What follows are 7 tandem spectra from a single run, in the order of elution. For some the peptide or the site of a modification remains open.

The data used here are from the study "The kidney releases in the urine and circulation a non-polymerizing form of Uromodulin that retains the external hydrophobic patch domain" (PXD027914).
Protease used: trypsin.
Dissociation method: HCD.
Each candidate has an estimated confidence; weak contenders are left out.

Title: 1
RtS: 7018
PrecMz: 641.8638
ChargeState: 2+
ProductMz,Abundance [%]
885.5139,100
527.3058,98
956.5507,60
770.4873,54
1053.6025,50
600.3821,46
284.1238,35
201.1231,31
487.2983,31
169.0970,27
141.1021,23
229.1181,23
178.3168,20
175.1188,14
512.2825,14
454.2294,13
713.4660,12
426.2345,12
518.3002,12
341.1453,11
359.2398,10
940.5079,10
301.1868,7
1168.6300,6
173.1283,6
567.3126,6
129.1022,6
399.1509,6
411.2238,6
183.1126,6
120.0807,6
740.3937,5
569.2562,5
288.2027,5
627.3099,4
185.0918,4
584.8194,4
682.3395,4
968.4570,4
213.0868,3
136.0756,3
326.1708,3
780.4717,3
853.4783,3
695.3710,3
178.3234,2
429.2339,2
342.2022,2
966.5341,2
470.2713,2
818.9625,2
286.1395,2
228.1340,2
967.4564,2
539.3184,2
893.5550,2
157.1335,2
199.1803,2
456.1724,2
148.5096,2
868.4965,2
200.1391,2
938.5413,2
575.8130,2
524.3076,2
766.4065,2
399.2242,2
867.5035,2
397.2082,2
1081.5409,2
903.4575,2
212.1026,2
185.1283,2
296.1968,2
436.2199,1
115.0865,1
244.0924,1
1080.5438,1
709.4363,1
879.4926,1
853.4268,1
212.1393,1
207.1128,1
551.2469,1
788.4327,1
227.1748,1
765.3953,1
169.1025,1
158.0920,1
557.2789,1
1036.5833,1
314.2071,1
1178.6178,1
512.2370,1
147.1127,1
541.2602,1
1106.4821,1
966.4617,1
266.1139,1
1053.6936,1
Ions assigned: y1 +R (175.1188), y2 +L (288.2027), y3 +A (359.2398), y4 +Q (487.2983), y5 +I (600.3821), y6 +L (713.4660), y7 +G (770.4873), y8 +D (885.5139), y9 +A (956.5507), y10 +P (1053.6025), y10++ (527.3058), y11 +D (1168.6300), y11++ (584.8194), b2 +ID (229.1181), b3 +P (326.1708), b4 +A (397.2082), b5 +D (512.2370), b6 +G (569.2562), b7 +L (682.3395), y1-NH3 (158.0920), y4-NH3 (470.2713), y8-H2O (867.5035), y9-H2O (938.5413), y10-NH3 (1036.5833), y10-H2O++ (518.3002), y11-H2O++ (575.8130), b6-H2O (551.2469), a2 (201.1231), a6 (541.2602), int PA-CO (141.1021), int AL-CO (157.1335), int PA (169.0970), int DP-CO (185.0918), int AL (185.1283), int LI-CO (199.1803), int DP (213.0868), int LI (227.1748), int ADG (244.0924), int DPA (284.1238), int DGL (286.1395), int PADG (341.1453), int DPAD (399.1509), int DGLI (399.2242), int PADGL (454.2294), int PADGLI (567.3126)
Possible identities:
1. IDPADGLIQALR at M+1, 99%
Neutral mass: 1281.713 Da (M+1 peak)

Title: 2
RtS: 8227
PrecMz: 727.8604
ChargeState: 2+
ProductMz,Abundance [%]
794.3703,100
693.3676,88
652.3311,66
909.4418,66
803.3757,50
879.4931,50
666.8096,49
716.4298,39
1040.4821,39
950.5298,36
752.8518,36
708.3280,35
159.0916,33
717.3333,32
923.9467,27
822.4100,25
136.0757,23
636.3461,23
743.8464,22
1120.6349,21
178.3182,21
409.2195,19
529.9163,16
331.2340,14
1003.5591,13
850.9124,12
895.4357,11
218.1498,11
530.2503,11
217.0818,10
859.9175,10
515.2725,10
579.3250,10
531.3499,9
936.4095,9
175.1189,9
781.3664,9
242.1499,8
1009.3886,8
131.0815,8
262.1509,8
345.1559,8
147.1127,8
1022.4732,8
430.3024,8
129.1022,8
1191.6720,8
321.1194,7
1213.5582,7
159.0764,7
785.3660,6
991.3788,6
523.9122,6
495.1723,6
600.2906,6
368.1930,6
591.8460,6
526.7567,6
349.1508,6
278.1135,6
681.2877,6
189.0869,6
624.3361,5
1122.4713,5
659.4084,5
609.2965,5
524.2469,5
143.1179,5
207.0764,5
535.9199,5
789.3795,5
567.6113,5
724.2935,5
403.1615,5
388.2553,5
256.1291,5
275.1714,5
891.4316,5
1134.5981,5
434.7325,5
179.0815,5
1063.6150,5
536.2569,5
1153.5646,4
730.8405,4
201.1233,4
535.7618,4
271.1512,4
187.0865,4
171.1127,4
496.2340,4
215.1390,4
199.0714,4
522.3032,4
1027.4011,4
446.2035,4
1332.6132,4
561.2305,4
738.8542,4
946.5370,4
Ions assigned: y1 +K (147.1127), y2 +A (218.1498), y3 +G (275.1714), y4 +I (388.2553), y9 (946.5370), y10 +G (1003.5591), y11 +M (1134.5981), b1 +[Carbamyl]-Y (207.0764), b2 +N (321.1194), y1-H2O (129.1022), y2-NH3 (201.1233), a1 (179.0815), Y immonium (136.0757)
Possible identities:
1. [Carbamyl]-YNMGNSLLMIGAK, 40%
Neutral mass: 1453.706 Da

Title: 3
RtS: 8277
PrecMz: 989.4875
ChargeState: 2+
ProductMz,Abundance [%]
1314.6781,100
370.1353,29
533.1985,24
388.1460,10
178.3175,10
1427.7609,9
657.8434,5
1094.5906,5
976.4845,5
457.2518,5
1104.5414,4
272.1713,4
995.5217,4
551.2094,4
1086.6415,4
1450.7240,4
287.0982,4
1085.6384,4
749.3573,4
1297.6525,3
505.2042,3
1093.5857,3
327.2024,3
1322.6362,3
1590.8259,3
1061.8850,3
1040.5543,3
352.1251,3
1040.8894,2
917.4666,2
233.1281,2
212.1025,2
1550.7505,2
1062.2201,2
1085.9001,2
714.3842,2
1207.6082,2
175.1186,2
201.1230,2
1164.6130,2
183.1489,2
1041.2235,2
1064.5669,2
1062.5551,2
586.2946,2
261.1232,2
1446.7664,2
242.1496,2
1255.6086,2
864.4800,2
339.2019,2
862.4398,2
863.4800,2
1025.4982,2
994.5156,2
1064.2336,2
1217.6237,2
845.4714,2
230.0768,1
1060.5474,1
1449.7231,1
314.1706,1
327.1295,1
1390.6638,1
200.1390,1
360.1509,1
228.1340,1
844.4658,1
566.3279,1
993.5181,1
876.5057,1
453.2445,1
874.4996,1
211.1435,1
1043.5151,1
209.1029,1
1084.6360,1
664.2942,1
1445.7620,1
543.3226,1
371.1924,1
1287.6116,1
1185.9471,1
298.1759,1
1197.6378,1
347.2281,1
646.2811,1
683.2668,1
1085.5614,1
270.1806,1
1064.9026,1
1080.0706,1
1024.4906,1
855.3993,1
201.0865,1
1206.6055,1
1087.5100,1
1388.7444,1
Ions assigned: y1 +R (175.1186), y2 +P (272.1713), y4 +GQ (457.2518), y5 +E (586.2946), y6 +Y (749.3573), y7 +L (862.4398), y8 +N (976.4845), y9 +Q (1104.5414), y10 +L (1217.6237), y11 +P (1314.6781), y11++ (657.8434), y12 +I (1427.7609), y12++ (714.3842), y13 +Y (1590.8259), b2 +[Carbamyl]-DA (230.0768), b3 +G (287.0982), b4 +T (388.1460), b5 +Y (551.2094), b6 +I (664.2942), y9-NH3 (1087.5100), y11-NH3 (1297.6525), b4-H2O (370.1353), b5-H2O (533.1985), b6-H2O (646.2811), a4 (360.1509), int IP-CO (183.1489), int NL-CO (200.1390), int IP (211.1435), int NL (228.1340), int LQ (242.1496), int PLQ (339.2019), int PLQN (453.2445), int PLQNL (566.3279)
Possible identities:
1. [Carbamyl]-DAGTYIPLQNLYEGQPR, 80%
Neutral mass: 1976.960 Da

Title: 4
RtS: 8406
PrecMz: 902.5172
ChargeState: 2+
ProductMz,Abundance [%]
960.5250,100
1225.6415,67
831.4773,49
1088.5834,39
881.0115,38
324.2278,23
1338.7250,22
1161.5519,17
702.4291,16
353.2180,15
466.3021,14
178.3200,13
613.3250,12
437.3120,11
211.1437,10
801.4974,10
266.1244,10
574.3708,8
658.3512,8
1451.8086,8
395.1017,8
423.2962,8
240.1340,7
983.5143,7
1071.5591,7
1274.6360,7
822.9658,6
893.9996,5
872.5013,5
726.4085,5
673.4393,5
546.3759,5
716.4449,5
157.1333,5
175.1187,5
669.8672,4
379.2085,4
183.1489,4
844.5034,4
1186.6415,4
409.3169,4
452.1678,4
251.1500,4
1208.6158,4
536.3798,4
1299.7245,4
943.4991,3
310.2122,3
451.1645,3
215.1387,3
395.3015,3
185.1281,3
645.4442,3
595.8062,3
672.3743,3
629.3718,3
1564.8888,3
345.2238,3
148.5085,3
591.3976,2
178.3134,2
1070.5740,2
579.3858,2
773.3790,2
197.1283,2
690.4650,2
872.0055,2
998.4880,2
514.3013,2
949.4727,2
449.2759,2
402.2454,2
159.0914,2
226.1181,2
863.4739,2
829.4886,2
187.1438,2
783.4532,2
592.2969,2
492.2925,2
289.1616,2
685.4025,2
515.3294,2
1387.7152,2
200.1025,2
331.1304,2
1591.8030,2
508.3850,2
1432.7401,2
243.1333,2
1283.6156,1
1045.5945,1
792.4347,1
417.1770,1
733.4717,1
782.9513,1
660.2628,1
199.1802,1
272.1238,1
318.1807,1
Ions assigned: y1 +R (175.1187), y2 +N (289.1616), y3 +L (402.2454), y4 +L (515.3294), y5 +N (629.3718), y6 +Y (792.4347), y7 +A (863.4739), y8 +P (960.5250), y9 +Q (1088.5834), y10 +H (1225.6415), y10++ (613.3250), y11 +I (1338.7250), y11++ (669.8672), y12 +L (1451.8086), y12++ (726.4085), y13 +L (1564.8888), y13++ (782.9513), y14++ +P (831.4773), b2 +[Carbamyl]-VP (240.1340), b3 +L (353.2180), b4 +L (466.3021), b5 +I (579.3858), b6 +H (716.4449), b7 +Q (844.5034), y8-NH3 (943.4991), y9-NH3 (1071.5591), y10-NH3 (1208.6158), y14-NH3++ (822.9658), prec-NH3++ (893.9996), int PL-CO (183.1489), int PL (211.1437), int QP (226.1181), int IH (251.1500), int HQ (266.1244), int PLL (324.2278), int IHQ (379.2085), int PLLI (437.3120), int LIHQ (492.2925), int PLLIH (574.3708), int PAYNLL (672.3743), int PLLIHQ (702.4291), y13++ isotope (783.4532)
Possible identities:
1. [Carbamyl]-VPLLIHQPAYNLLNR, 90%
Neutral mass: 1803.020 Da

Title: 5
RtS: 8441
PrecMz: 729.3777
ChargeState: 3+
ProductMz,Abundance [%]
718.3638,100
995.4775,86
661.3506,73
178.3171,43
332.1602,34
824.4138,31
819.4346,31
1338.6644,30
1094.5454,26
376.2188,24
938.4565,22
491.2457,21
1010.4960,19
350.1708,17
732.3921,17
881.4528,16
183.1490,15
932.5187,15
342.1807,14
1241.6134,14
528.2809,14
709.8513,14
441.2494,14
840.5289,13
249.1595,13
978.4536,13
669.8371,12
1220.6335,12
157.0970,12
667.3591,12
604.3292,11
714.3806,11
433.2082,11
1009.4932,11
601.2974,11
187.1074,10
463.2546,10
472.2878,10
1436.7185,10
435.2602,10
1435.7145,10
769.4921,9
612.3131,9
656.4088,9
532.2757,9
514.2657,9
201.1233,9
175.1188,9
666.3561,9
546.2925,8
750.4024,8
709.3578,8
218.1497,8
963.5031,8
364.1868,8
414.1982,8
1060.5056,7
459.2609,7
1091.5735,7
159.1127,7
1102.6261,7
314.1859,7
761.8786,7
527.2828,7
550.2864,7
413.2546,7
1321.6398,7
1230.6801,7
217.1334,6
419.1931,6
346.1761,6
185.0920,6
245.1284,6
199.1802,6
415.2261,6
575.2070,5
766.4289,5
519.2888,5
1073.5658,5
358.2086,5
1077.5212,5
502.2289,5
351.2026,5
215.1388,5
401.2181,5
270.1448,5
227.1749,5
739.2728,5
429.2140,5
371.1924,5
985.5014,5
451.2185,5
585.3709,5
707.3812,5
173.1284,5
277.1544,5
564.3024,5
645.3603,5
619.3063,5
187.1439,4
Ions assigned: y2 +AK (218.1497), y4 +GT (376.2188), y5 +D (491.2457), y6 +L (604.3292), y7 +G (661.3506), y8 +Y (824.4138), y9 +N (938.4565), y10 +G (995.4775), y11 +V (1094.5454), y12 +F (1241.6134), y13 +P (1338.6644), y13++ (669.8371), y14 +P (1435.7145), y14++ (718.3638), y15++ +S (761.8786), b2 +VS (187.1074), b3 +Y (350.1708), b4 +I (463.2546), b5 +S (550.2864), b7 +LS (750.4024), b10 +PPF (1091.5735), y2-NH3 (201.1233), y4-H2O (358.2086), y10-NH3 (978.4536), y11-NH3 (1077.5212), y13-NH3 (1321.6398), y14-H2O++ (709.3578), y14-NH3++ (709.8513), b3-H2O (332.1602), b5-H2O (532.2757), b6-H2O (645.3603), b7-H2O (732.3921), b10-H2O (1073.5658), a2 (159.1127), a4 (435.2602), int VG (157.0970), int SP (185.0920), int PF-CO (217.1334), int PF (245.1284), int YI-CO (249.1595), int YI (277.1544), int PPF (342.1807), int SYI-H2O (346.1761), int SYI (364.1868), int PFVG (401.2181), int SPPF (429.2140), int PPFV (441.2494), int SYIS (451.2185), int PPFVGN (612.3131), y14 isotope (1436.7185)
Possible identities:
1. VSYISLSPPFVGNYGLDGTAK at M+1, 99%
Neutral mass: 2185.111 Da (M+1 peak)

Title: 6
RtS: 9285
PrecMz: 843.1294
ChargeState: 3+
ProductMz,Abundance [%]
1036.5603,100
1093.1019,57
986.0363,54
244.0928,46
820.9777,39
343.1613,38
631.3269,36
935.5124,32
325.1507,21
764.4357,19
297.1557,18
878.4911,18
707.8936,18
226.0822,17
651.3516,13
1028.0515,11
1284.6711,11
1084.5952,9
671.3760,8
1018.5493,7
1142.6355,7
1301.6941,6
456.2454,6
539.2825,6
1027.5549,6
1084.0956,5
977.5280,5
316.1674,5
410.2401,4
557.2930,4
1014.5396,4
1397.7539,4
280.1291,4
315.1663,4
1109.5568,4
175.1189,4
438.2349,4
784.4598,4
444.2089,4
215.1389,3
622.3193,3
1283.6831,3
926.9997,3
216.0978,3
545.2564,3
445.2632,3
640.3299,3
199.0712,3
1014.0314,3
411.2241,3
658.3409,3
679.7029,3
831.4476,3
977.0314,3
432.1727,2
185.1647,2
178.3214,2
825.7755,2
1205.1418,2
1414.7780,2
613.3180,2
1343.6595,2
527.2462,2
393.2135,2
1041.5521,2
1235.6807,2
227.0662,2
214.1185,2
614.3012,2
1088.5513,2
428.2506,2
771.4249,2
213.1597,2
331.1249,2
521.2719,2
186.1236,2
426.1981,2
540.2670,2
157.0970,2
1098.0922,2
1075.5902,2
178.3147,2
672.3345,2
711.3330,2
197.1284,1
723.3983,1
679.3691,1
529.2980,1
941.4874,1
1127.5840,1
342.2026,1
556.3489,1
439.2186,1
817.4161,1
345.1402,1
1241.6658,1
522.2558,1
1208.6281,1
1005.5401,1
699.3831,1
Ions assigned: y1 +R (175.1189), y3 +NR (445.2632), y5 +GE (631.3269), y5++ (316.1674), y11 (1301.6941), y11++ (651.3516), y12 +L (1414.7780), y12++ (707.8936), y13++ +I (764.4357), y14++ +L (820.9777), y15++ +D (878.4911), y16++ +N (935.5124), y17++ +T (986.0363), y18++ +T (1036.5603), y19++ +L (1093.1019), y20++ +V (1142.6355), b2 +EN (244.0928), b3 +V (343.1613), b4 +L (456.2454), b5 +T (557.2930), b6 +T (658.3409), y5-H2O (613.3180), y5-NH3 (614.3012), y8-NH3 (941.4874), y9-NH3 (1088.5513), y11-H2O (1283.6831), y11-NH3 (1284.6711), y12-NH3 (1397.7539), y12-NH3++ (699.3831), y16-NH3++ (926.9997), y17-H2O++ (977.0314), y17-NH3++ (977.5280), y18-H2O++ (1027.5549), y18-NH3++ (1028.0515), y19-H2O++ (1084.0956), y19-NH3++ (1084.5952), b2-H2O (226.0822), b2-NH3 (227.0662), b3-H2O (325.1507), b4-H2O (438.2349), b4-NH3 (439.2186), b5-H2O (539.2825), b5-NH3 (540.2670), b6-H2O (640.3299), a2 (216.0978), a3 (315.1663), a4 (428.2506), a5 (529.2980), int VL-CO (185.1647), int NV-CO (186.1236), int PV (197.1284), int VL (213.1597), int NV (214.1185), int LT (215.1389), int TND (331.1249), int DLI (342.2026), int TTND (432.1727), int TNDL (444.2089), int PVFVL (556.3489), int PVFVLD (671.3760)
Possible identities:
1. ENVLTTNDLILPVFVLDGENRR, 90%
Neutral mass: 2526.366 Da

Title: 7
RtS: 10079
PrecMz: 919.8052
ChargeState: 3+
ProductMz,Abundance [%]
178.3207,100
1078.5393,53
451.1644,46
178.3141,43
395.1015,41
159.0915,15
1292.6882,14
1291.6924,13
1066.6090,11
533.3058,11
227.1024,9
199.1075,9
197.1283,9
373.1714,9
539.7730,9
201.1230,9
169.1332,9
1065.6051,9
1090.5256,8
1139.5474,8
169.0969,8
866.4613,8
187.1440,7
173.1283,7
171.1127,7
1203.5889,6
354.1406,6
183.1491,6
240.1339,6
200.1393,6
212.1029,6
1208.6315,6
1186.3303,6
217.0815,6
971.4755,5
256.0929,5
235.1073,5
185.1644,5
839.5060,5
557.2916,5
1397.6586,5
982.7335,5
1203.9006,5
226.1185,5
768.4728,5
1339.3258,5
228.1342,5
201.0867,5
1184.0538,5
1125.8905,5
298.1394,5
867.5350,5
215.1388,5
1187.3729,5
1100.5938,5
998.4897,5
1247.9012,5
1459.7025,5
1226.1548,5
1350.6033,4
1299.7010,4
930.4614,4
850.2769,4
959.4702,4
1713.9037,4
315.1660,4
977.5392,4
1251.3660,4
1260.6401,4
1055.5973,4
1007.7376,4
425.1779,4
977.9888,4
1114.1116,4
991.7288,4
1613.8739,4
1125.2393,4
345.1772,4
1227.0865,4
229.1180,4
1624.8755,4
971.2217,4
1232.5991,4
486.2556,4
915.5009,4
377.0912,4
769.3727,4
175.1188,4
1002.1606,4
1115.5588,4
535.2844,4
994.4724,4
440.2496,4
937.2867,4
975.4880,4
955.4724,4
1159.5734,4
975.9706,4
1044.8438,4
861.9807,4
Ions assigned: y8 (866.4613), y10 +PD (1078.5393), y10++ (539.7730), b2 +DT (217.0815), b4 +GV (373.1714), b5 +L (486.2556), b6 +A (557.2916), b3-H2O (256.0929), b11-H2O (1090.5256), a4 (345.1772)
Possible identities:
1. DTGVLAFMSSVLGSVTIPDGSDLALYK at M+1, 85%
Neutral mass: 2756.394 Da (M+1 peak)